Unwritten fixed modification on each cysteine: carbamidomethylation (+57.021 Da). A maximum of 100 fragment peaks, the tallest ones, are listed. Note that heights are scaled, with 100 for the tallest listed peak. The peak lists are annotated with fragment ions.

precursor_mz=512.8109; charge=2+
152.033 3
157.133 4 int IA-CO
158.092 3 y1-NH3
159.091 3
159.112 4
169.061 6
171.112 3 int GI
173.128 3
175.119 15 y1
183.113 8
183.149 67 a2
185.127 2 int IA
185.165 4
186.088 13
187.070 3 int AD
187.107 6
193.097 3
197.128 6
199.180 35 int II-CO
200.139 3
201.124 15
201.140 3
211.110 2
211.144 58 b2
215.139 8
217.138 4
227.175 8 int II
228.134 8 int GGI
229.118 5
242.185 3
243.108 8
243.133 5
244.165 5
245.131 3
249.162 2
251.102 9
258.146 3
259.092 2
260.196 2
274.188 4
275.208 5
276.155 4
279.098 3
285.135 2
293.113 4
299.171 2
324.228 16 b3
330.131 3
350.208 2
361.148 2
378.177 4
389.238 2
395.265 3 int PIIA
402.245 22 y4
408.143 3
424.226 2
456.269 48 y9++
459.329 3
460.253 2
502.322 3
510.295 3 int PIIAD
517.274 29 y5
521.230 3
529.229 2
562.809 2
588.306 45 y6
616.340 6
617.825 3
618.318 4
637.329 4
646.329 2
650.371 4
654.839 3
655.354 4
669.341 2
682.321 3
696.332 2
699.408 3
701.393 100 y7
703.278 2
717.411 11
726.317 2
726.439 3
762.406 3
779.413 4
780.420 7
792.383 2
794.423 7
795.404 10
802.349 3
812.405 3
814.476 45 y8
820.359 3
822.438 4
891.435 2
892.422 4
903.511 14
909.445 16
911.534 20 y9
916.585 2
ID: IPIIADGGIR
Confidence: 99%
Mods: none
Formula: C46H81N13O13
Calculated monoisotopic mass: 1023.6077 Da
Matched intensity: 61%
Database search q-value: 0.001
Peptide ends: one end was not made by the enzyme

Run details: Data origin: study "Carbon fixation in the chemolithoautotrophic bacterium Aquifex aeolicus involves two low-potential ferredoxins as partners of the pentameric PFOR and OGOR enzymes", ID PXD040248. The sample was sourced from Aquifex aeolicus. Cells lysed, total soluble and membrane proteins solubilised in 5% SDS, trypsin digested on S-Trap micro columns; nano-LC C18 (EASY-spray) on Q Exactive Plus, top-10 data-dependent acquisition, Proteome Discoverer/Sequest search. Recorded for this sample: strain: VF5; material: cells; medium: SME mineral medium with thiosulfate under H2/CO2; time: late exponential phase; extract: total protein extract (5% SDS), S-Trap digestion. Enzyme: trypsin. Fragment ions were generated by HCD.